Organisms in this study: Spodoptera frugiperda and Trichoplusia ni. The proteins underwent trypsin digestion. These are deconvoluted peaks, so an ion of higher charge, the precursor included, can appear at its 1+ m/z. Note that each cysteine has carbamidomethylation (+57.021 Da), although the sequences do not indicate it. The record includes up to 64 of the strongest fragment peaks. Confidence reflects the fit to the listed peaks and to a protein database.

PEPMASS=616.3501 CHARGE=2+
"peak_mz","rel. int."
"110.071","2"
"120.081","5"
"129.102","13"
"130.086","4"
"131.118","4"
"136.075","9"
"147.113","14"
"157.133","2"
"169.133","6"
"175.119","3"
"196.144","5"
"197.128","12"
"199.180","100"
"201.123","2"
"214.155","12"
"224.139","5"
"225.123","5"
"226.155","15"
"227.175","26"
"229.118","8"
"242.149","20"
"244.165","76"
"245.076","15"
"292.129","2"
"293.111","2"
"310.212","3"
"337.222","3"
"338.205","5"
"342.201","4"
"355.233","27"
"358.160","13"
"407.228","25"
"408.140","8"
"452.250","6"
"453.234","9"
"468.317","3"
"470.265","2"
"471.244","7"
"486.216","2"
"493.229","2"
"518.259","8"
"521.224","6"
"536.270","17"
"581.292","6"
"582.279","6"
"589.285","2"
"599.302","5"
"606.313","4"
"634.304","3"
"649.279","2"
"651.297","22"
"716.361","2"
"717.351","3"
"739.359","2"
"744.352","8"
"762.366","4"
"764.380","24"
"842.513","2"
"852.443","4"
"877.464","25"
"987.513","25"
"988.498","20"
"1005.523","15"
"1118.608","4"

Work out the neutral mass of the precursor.
The neutral mass is 1230.686 Da, from (m/z − 1.00728) × 2.

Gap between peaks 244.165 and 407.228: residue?
Observed 163.063, residue mass 163.063, matched to tyrosine (Y).

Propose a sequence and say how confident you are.
IIQLLDEYPK
Confidence: 99%

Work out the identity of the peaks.
199.180  a2
244.165  y2
355.233  b3
227.175  b2
987.513  y8-H2O
877.464  y7
407.228  y3
764.380  y6
651.297  y5
988.498  y8-NH3
242.149  int. IQ
536.270  y4
245.076  int. DE
226.155  y2-H2O
1005.523  y8
147.113  y1
358.160  int. LDE
129.102  y1-H2O
214.155  int. IQ-CO
136.075  immonium Y
229.118  int. LD
408.140  int. DEY
518.259  y4-H2O
471.244  int. LLDE
521.224  int. LDEY
338.205  b3-NH3
130.086  y1-NH3
342.201  int. LLD
1118.608  y9
337.222  b3-H2O
468.317  b4
201.123  int. LD-CO
293.111  int. EY

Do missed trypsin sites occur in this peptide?
No missed cleavages.

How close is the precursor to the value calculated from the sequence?
That is an error of -0.3 ppm, since the calculated m/z is 616.3503.

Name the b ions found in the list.
b2, b3 and b4.